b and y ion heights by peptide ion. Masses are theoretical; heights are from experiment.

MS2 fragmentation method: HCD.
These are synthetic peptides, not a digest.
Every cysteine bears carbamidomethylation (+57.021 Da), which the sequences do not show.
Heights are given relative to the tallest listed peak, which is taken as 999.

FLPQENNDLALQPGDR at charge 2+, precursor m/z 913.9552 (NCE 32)
175.119 120 y1
261.160 40 b2
290.146 10 y2
347.167 30 y3
444.220 999 y4
572.279 260 y5
685.363 210 y6
735.353 20 y13^2
756.400 290 y7
783.879 470 y14^2
840.421 10 y15^2
869.484 230 y8
984.511 110 y9
1098.554 100 y10
1212.597 200 y11
1341.639 280 y12
1469.698 50 y13
1566.751 130 y14

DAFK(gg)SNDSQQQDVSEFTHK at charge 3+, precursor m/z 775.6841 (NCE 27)
147.113 170 y1
187.071 260 b2
284.172 200 y2
334.140 160 b3
385.219 130 y3
532.288 330 y4
545.762 110 y9^2
576.278 390 b4
661.330 230 y5
717.336 110 y12^2
748.362 999 y6
831.871 150 y14^2
847.431 460 y7
875.387 909 y15^2
892.380 150 b7
962.458 869 y8
979.412 180 b8
996.456 509 y16^2
1069.990 290 y17^2
1090.516 509 y9
1107.470 180 b9
1218.575 230 y10

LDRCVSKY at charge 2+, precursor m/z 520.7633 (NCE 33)
182.081 320 y1
229.118 40 b2
310.176 200 y2
366.179 40 b6^2
385.219 80 b3
397.208 60 y3
406.708 100 y6^2
430.226 120 b7^2
464.221 20 y7^2
545.250 150 b4
644.318 460 b5
731.350 999 b6
859.445 300 b7
927.435 50 y7

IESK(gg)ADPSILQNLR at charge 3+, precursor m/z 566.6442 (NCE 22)
175.119 30 y1
243.134 320 b2
265.656 40 y4^2
288.203 50 y2
322.198 320 y5^2
330.166 30 b3
378.740 120 y6^2
379.688 70 b6^2
402.246 240 y3
428.214 60 b7^2
470.782 599 y8^2
471.730 160 b8^2
528.272 290 b9^2
530.305 779 y4
563.814 30 y10^2
572.304 30 b4
584.814 190 b10^2
643.389 999 y5
648.843 40 b11^2
684.883 60 y11^2
728.399 759 y12^2
756.473 220 y6
758.368 310 b6
792.921 200 y13^2
843.505 110 y7
940.557 140 y8
942.453 280 b8
1055.537 320 b9
1126.621 30 y10
1168.621 40 b10

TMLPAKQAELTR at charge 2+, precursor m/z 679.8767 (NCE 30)
175.119 60 y1
233.095 709 b2
346.180 100 b3
389.251 50 y3
423.246 80 y7^2
458.764 40 y8^2
507.291 999 y9^2
518.293 30 y4
563.833 350 y10^2
589.330 100 y5
629.353 20 y11^2
717.389 190 y6
845.484 90 y7
916.521 110 y8
1013.574 919 y9
1126.658 90 y10

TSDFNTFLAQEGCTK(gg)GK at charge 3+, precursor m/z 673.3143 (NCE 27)
189.087 300 b2
204.134 210 y2
304.114 150 b3
446.272 140 y3
511.240 70 y8^2
546.759 150 y9^2
547.320 160 y4
565.225 50 b5
603.301 200 y10^2
666.273 100 b6
676.835 150 y11^2
707.350 310 y5
727.359 80 y12^2
764.372 999 y6
784.380 150 y13^2
813.341 110 b7
857.914 160 y14^2
893.415 719 y7
915.428 220 y15^2
926.425 100 b8
958.944 80 y16^2
1021.473 330 y8
1092.510 649 y9
1205.594 240 y10
1352.663 80 y11

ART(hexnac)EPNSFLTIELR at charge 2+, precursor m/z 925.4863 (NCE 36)
175.119 549 y1
228.146 120 b2
288.203 999 y2
417.246 60 y3
530.330 60 y4
532.273 20 b3
595.332 90 y10^2
631.377 80 y5
661.315 230 b4
744.461 70 y6
872.411 30 b6
889.968 20 y13^2
891.530 60 y7
959.443 20 b7
978.562 80 y8
1092.605 40 y9
1106.511 40 b8
1189.658 639 y10
1219.595 40 b9
1318.700 60 y11
1320.643 60 b10
1433.727 20 b11
1562.770 230 b12
1622.827 70 y12
1675.854 40 b13

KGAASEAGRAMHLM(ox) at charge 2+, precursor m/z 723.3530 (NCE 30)
166.053 999 y1
279.137 200 y2
328.198 67 b4
416.196 133 y3
544.273 67 b6
584.288 599 b12^2
630.795 133 y12^2
640.830 666 b13^2
659.306 266 y13^2
831.396 67 y7
902.434 133 y8
1030.510 200 b11
1031.476 200 y9
1118.508 133 y10
1167.569 133 b12
1189.545 67 y11
1317.604 67 y13

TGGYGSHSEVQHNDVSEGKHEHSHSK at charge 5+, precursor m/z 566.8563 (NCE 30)
147.113 187 y1
159.076 999 b2
216.098 250 b3
234.145 500 y2
371.204 62 y3
431.202 687 y7^2
458.236 187 y4
523.760 375 y9^2
576.600 500 y15^3
595.295 375 y5
631.797 437 y11^2
652.309 187 y17^3
681.331 500 y12^2
724.337 999 y6
735.306 187 b14^2
738.845 500 y13^2
770.020 437 y20^3
795.866 812 y14^2
799.031 187 y21^3
818.038 624 y22^3
861.396 312 y7
864.396 312 y15^2
872.392 62 y23^3